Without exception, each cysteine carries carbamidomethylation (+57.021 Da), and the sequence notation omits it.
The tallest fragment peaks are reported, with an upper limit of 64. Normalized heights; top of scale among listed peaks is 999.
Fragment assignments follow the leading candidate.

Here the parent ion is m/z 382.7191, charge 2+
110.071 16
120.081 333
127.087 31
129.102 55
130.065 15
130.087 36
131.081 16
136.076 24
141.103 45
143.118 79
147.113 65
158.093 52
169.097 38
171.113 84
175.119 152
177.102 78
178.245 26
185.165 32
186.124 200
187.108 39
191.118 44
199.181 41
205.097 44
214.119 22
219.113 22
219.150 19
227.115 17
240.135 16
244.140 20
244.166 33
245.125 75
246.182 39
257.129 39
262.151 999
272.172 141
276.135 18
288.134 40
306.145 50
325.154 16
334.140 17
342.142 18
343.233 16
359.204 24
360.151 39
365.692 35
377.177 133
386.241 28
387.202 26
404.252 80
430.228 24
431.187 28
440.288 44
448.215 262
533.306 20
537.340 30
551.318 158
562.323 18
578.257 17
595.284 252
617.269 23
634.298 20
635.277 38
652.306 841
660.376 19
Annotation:
- 147.113: y(1)
- 246.182: y(2)
- 404.252: y(4)
- 551.318: y(5)
- 214.119: b(2)
- 129.102: y(1)-H2O
- 130.087: y(1)-NH3
- 386.241: y(4)-H2O
- 533.306: y(5)-H2O
- 186.124: a(2)
- 120.081: immonium F
Suggested sequence: NVFGTVK [0.98]
Formula: C35H57N9O10 | Calculated monoisotopic mass: 763.4228 Da | Precursor error: +1.1 ppm | Matched intensity: 19% | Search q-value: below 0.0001 | Precursor neutral mass: 763.424 Da
Probably mixed in: LGFADSR/2 at m/z 383.20, with b(2) 171.113, y(1) 175.119, y(2) 262.151, y(3) 377.177, y(4) 448.215, y(5) 595.284, y(6) 652.306

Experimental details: Sample source (organism): Moorella thermoacetica ATCC 39073. Sample conditions: strain: ATCC 39073. The peptides result from digestion with trypsin. For these measurements the instrument was Orbitrap Fusion Lumos and fragmentation was done by HCD.